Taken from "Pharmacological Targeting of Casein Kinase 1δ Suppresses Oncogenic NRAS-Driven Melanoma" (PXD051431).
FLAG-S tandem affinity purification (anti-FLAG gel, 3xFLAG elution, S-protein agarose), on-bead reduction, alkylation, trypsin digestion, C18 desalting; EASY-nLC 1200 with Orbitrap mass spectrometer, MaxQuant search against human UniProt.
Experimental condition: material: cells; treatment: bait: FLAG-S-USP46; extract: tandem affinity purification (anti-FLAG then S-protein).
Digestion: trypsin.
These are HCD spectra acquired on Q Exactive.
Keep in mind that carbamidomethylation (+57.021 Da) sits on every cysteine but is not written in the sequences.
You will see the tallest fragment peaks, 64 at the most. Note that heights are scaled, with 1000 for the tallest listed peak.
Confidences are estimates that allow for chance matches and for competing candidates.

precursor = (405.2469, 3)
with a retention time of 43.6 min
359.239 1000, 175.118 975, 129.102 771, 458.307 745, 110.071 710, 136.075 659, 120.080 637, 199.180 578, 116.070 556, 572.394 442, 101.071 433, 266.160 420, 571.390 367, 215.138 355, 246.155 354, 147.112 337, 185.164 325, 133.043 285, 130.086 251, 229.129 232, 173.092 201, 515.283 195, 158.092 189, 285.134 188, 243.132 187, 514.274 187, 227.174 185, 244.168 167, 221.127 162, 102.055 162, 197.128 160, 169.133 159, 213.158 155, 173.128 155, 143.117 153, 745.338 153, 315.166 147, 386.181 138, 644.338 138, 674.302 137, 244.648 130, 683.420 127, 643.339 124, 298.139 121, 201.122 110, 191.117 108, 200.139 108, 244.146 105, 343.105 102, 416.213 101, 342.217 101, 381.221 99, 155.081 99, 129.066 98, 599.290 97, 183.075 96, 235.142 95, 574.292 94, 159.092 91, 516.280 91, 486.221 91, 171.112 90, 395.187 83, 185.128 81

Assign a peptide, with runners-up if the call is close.
AKDTVQLVIAR
Match probability: 98%

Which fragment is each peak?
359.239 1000 y3, 175.118 975 y1, 129.102 771 ?, 458.307 745 y4, 110.071 710 ?, 136.075 659 ?, 120.080 637 ?, 199.180 578 ?, 116.070 556 ?, 572.394 442 ?, 101.071 433 imm(Q), 266.160 420 ?, 571.390 367 y5, 215.138 355 ?, 246.155 354 y2, 147.112 337 ?, 185.164 325 ?, 133.043 285 ?, 130.086 251 ?, 229.129 232 y2-NH3, 173.092 201 ?, 515.283 195 b5, 158.092 189 y1-NH3, 285.134 188 ?, 243.132 187 ?, 514.274 187 ?, 227.174 185 ?, 244.168 167 ?, 221.127 162 ?, 102.055 162 ?, 197.128 160 ?, 169.133 159 ?, 213.158 155 ?, 173.128 155 ?, 143.117 153 ?, 745.338 153 ?, 315.166 147 b3, 386.181 138 ?, 644.338 138 ?, 674.302 137 ?, 244.648 130 ?, 683.420 127 ?, 643.339 124 b6, 298.139 121 b3-NH3, 201.122 110 ?, 191.117 108 ?, 200.139 108 b2, 244.146 105 ?, 343.105 102 ?, 416.213 101 b4, 342.217 101 ?, 381.221 99 ?, 155.081 99 ?, 129.066 98 ?, 599.290 97 ?, 183.075 96 ?, 235.142 95 ?, 574.292 94 ?, 159.092 91 ?, 516.280 91 ?, 486.221 91 ?, 171.112 90 ?, 395.187 83 ?, 185.128 81 ?

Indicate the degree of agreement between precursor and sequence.
Error -0.1 ppm vs. calculated m/z 405.2470.